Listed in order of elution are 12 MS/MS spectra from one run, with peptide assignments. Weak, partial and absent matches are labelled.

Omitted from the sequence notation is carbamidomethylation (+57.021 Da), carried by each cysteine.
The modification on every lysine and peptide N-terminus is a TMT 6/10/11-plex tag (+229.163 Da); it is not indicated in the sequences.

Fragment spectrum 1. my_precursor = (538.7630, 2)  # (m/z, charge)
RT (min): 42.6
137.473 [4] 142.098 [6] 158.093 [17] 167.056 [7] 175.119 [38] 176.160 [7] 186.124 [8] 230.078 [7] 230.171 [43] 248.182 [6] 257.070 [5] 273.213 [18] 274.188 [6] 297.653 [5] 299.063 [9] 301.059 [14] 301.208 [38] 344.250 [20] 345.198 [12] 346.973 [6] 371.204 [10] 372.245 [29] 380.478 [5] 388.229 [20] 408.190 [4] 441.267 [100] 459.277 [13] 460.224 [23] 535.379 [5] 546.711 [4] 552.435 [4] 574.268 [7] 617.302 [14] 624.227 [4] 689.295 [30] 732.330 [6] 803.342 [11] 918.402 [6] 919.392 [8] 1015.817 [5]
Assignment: DDNDNVR
How sure: 0.99
Other contenders: none found
Observed mass: 1075.511 Da
Peak identities: y1-NH3 = 158.093 | y1 = 175.119 | intact tag = 230.171 | y2 = 274.188 | b1 = 345.198 | y3-NH3 = 371.204 | y3 = 388.229 | b2 = 460.224 | b3 = 574.268 | y5 = 617.302 | b4 = 689.295 | y6 = 732.330 | b5 = 803.342

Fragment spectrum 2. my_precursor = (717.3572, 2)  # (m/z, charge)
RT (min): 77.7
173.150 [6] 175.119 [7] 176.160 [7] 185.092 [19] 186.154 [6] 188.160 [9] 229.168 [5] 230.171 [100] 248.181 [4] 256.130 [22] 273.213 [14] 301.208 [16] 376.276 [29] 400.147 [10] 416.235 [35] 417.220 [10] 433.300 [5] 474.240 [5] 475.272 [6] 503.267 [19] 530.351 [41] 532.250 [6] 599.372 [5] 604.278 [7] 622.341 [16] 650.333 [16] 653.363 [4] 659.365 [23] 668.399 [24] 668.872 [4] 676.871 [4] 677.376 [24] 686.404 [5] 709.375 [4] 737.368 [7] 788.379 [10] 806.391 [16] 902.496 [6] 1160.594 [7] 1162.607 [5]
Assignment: ADSFSS(ph)PGK
How sure: 0.99
Other contenders: none found
Observed mass: 1432.700 Da
Peak identities: intact tag = 230.171 | a1 = 273.213 | b1 = 301.208 | y1 = 376.276 | b2 = 416.235 | y2 = 433.300 | a3 = 475.272 | b3 = 503.267 | y3 = 530.351 | y4-H3PO4 = 599.372 | a4 = 622.341 | b4 = 650.333 | y5-H3PO4 = 686.404 | a5 = 709.375 | b5 = 737.368 | b6-H3PO4 = 806.391

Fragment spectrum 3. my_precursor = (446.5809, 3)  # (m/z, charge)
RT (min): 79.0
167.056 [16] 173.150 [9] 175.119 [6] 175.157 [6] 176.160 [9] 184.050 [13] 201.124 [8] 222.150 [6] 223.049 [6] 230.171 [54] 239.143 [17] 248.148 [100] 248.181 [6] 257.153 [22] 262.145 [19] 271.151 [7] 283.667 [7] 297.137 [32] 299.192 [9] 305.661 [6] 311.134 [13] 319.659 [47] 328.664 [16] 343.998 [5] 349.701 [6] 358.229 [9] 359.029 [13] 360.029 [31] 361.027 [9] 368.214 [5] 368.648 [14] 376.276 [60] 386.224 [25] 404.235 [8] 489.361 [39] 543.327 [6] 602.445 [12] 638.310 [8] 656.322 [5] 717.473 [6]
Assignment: S(ph)SHDLLK
How sure: 0.85
Other contenders: SS(ph)HDLLK (0.10)
Observed mass: 1336.721 Da
Peak identities under the best match: intact tag = 230.171 | b3-H3PO4^2+ = 262.145 | b3^2+ = 311.134 | b4-H3PO4^2+ = 319.659 | b4^2+ = 368.648 | y1 = 376.276 | b2-H3PO4 = 386.224 | y2 = 489.361 | y3 = 602.445 | b4-H3PO4 = 638.310 | y4 = 717.473

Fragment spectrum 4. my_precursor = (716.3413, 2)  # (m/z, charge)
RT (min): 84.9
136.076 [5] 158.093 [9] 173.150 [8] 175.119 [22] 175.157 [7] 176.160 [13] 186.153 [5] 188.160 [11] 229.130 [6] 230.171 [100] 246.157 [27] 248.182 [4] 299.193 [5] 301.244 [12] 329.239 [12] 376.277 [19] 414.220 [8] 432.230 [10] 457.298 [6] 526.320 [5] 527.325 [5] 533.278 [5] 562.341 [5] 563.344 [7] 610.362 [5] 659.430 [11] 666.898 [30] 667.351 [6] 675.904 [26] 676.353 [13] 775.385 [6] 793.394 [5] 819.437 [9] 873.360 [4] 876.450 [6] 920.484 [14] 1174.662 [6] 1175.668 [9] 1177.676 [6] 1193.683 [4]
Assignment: S(ph)DTPYLAEAR
How sure: 0.80
Other contenders: SDT(ph)PYLAEAR (0.15)
Observed mass: 1430.668 Da
Peak identities under the best match: Imm-Y = 136.076 | y1-NH3 = 158.093 | y1 = 175.119 | y2-NH3 = 229.130 | intact tag = 230.171 | y2 = 246.157 | b2-H3PO4 = 414.220 | parent-H3PO4^2+ = 667.351 | b5-H3PO4 = 775.385 | y7 = 819.437 | b5 = 873.360 | y8 = 920.484

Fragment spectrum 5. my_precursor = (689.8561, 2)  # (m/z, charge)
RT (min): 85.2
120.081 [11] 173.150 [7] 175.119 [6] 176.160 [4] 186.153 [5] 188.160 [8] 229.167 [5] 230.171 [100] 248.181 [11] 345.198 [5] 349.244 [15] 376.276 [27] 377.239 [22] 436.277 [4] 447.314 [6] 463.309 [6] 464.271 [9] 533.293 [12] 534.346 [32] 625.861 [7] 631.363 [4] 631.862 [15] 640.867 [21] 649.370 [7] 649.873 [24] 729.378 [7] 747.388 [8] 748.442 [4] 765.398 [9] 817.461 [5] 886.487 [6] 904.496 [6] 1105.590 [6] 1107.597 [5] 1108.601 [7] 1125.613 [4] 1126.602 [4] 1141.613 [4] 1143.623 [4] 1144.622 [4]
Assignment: FSS(ph)VDSAK
How sure: 0.99
Other contenders: none found
Observed mass: 1377.698 Da
Peak identities: Imm-F = 120.081 | intact tag = 230.171 | a1 = 349.244 | y1 = 376.276 | b1 = 377.239 | a2 = 436.277 | y2 = 447.314 | b2 = 464.271 | b3-H3PO4 = 533.293 | y3 = 534.346 | y4-H2O = 631.363 | parent-H3PO4^2+ = 640.867 | y4 = 649.370 | b5-H3PO4 = 747.388 | y5 = 748.442 | y6-H3PO4 = 817.461 | y7-H3PO4 = 904.496

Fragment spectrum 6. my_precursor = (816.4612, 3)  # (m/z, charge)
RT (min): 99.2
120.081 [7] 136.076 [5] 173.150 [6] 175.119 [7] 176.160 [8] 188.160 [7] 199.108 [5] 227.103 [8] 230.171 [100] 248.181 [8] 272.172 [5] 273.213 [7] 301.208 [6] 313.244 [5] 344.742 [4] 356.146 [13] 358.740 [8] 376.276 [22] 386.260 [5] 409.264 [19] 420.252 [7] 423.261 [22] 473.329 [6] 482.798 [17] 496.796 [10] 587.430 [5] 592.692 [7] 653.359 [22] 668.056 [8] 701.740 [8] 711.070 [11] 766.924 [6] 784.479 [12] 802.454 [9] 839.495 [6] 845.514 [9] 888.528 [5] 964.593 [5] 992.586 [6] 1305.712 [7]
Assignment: KEEVMETLNLALDLQSR
How sure: 0.90
Other contenders: none found
Observed mass: 2446.362 Da
Peak identities: y1 = 175.119 | intact tag = 230.171 | b2^2+ = 358.740 | b3^2+ = 423.261 | b1 = 587.430 | b7^2+ = 653.359 | b9^2+ = 766.924 | b3 = 845.514 | b7 = 1305.712

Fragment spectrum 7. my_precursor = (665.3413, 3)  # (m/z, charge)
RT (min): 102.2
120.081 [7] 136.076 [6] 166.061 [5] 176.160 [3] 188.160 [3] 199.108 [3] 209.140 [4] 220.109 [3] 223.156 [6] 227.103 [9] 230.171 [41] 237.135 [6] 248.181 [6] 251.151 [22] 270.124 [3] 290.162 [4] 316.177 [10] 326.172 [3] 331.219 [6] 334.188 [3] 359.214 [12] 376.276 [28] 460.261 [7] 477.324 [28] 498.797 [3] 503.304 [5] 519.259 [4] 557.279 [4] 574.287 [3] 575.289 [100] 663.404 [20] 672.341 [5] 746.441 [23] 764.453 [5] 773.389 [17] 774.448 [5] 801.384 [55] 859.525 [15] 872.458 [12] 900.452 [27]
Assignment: ETDPEVHLT(ph)WTK
How sure: 0.99
Other contenders: none found
Observed mass: 1993.002 Da
Peak identities: internal PE-CO = 199.108 | internal VH-CO = 209.140 | internal HL-CO = 223.156 | internal PE = 227.103 | intact tag = 230.171 | internal VH = 237.135 | internal HL = 251.151 | internal PEV = 326.172 | a1 = 331.219 | b1 = 359.214 | y1 = 376.276 | b2 = 460.261 | y2 = 477.324 | y6-H3PO4^2+ = 498.797 | b7^2+ = 519.259 | b3-H2O = 557.279 | b3 = 575.289 | y3 = 663.404 | b4 = 672.341 | y4-H3PO4 = 746.441 | a5 = 773.389 | b5 = 801.384 | y5-H3PO4 = 859.525 | a6 = 872.458 | b6 = 900.452

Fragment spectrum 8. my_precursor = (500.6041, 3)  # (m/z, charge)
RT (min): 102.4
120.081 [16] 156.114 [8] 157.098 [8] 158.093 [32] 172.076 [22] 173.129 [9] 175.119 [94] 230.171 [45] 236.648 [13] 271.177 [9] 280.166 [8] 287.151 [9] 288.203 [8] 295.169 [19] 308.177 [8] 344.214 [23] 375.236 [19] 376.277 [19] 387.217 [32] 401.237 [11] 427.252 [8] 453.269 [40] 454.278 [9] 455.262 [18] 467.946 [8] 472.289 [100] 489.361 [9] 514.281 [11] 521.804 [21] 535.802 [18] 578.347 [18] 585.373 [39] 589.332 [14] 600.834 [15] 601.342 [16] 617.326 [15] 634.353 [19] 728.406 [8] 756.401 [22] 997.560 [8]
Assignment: NT(ph)SFRLPSLR
How sure: 0.60
Other contenders: NTS(ph)FRLPSLR (0.35)
Observed mass: 1498.790 Da
Peak identities under the best match: Imm-F = 120.081 | y1-NH3 = 158.093 | y1 = 175.119 | intact tag = 230.171 | y4^2+ = 236.648 | y2-NH3 = 271.177 | y2 = 288.203 | b1 = 344.214 | y3 = 375.236 | b2-H3PO4 = 427.252 | y4-H2O = 454.278 | y4-NH3 = 455.262 | parent-H3PO4^3+ = 467.946 | y4 = 472.289 | b3-H3PO4 = 514.281 | y5 = 585.373

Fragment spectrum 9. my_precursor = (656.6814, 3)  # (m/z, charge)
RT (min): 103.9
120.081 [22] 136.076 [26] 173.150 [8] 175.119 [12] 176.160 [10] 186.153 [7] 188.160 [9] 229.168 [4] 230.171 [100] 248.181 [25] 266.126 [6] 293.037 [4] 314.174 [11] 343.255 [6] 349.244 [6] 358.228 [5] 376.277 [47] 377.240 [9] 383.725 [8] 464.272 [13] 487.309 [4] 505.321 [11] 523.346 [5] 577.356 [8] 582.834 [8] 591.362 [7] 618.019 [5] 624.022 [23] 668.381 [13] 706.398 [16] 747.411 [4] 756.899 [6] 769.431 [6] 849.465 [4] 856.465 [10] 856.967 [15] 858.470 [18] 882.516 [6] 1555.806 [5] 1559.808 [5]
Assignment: FSLEGS(ph)RLTYEK
How sure: 0.99
Other contenders: none found
Observed mass: 1967.022 Da
Peak identities: Imm-F = 120.081 | Imm-Y = 136.076 | intact tag = 230.171 | a1 = 349.244 | y1 = 376.277 | b1 = 377.240 | b2 = 464.272 | y2-H2O = 487.309 | y2 = 505.321 | b3 = 577.356 | y8-H3PO4^2+ = 582.834 | parent-H3PO4^3+ = 624.022 | y3 = 668.381 | b4 = 706.398 | y11-H3PO4^2+ = 747.411 | y4 = 769.431 | y5 = 882.516

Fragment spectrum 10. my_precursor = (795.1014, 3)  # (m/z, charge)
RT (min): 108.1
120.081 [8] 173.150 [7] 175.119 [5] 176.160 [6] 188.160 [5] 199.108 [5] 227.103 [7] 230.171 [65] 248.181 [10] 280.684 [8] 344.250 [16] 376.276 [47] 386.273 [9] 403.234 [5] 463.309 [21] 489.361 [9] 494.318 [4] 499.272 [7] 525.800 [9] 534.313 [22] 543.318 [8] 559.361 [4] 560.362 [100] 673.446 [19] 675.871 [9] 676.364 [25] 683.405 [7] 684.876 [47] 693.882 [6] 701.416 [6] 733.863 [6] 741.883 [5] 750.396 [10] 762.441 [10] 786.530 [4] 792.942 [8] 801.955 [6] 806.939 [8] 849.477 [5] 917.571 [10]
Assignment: RSLDRLDS(ph)VDMLLPSK
How sure: 0.60
Other contenders: RS(ph)LDRLDSVDMLLPSK (0.40)
Observed mass: 2382.282 Da
Peak identities under the best match: intact tag = 230.171 | y3^2+ = 280.684 | y1 = 376.276 | b1 = 386.273 | y2 = 463.309 | b7-H2O^2+ = 534.313 | b7^2+ = 543.318 | y3 = 560.362 | y4 = 673.446 | b4-H2O = 683.405 | b10-H3PO4^2+ = 684.876 | b4 = 701.416 | b10^2+ = 733.863 | b11-H3PO4^2+ = 750.396 | parent-H3PO4^3+ = 762.441 | y5 = 786.530 | b12-H3PO4^2+ = 806.939 | y6 = 917.571

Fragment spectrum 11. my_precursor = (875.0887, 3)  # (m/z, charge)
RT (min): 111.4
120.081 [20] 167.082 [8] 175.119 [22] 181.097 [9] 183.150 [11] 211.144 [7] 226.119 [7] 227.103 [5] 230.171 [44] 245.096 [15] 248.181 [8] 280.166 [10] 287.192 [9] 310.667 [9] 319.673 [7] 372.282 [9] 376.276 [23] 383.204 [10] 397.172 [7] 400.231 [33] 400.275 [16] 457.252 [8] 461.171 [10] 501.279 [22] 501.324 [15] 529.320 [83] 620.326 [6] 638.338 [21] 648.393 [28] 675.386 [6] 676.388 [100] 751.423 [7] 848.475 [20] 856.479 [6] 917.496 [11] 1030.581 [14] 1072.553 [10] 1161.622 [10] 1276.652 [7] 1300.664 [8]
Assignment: GLEFPM(ox)TDLDMLS(ph)PIHTPQR
How sure: 0.98
Other contenders: none found
Observed mass: 2622.244 Da
Peak identities: Imm-F = 120.081 | y1 = 175.119 | internal PI-CO = 183.150 | internal PI = 211.144 | internal PQ = 226.119 | intact tag = 230.171 | internal PM(ox) = 245.096 | b1 = 287.192 | y5-H2O^2+ = 310.667 | y5^2+ = 319.673 | a2 = 372.282 | y3-NH3 = 383.204 | y3 = 400.231 | b2 = 400.275 | internal PM(ox)TD = 461.171 | y4 = 501.279 | a3 = 501.324 | b3 = 529.320 | y5-H2O = 620.326 | y5 = 638.338 | a4 = 648.393 | b4 = 676.388 | y6 = 751.423 | y7 = 848.475 | b6-CH4SO = 856.479 | y8-H3PO4 = 917.496 | y9-H3PO4 = 1030.581 | b8-CH4SO = 1072.553 | y10-H3PO4 = 1161.622 | y11-H3PO4 = 1276.652 | b10-CH4SO = 1300.664

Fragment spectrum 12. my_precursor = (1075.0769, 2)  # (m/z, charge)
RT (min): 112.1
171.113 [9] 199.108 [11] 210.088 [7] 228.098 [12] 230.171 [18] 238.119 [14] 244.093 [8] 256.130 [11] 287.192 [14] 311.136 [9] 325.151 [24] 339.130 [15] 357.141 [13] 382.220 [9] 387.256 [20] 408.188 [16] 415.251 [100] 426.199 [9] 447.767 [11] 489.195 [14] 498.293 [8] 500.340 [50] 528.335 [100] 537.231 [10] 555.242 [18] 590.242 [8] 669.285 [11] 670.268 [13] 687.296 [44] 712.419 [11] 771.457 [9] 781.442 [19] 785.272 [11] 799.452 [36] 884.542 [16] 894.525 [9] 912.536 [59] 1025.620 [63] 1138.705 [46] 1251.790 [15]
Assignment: GQIPSSLLLLLPTGS(ph)TEN
How sure: 0.55
Other contenders: GQIPSSLLLLLPTGST(ph)EN (0.30); GQIPSSLLLLLPT(ph)GSTEN (0.15)
Observed mass: 2148.139 Da
Peak identities under the best match: internal PT-CO = 171.113 | internal PT = 199.108 | intact tag = 230.171 | internal PTG-H2O = 238.119 | y2-H2O = 244.093 | internal PTG = 256.130 | b1 = 287.192 | a2 = 387.256 | b2 = 415.251 | y5-H3PO4 = 489.195 | internal PSSLL = 498.293 | a3 = 500.340 | b3 = 528.335 | y6-H3PO4 = 590.242 | y7-H3PO4 = 687.296 | b5 = 712.419 | a6 = 771.457 | b6-H2O = 781.442 | y7 = 785.272 | b6 = 799.452 | a7 = 884.542 | b7-H2O = 894.525 | b7 = 912.536 | b8 = 1025.620 | b9 = 1138.705 | b10 = 1251.790

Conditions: Sample species: Mus musculus. Sample details: material: cultured cortical neurons; time: 14-15 days in vitro; medium: Basal Medium Eagle with B-27, FBS, glucose, L-glutamine; extract: phosphopeptide enrichment; mixed conditions: control vector (channels 126-128C) and Slk knockdown shRNA (channels 129N-131). The peptides come from proteins digested with trypsin. Tandem mass spectra were obtained on Q Exactive by means of HCD fragmentation.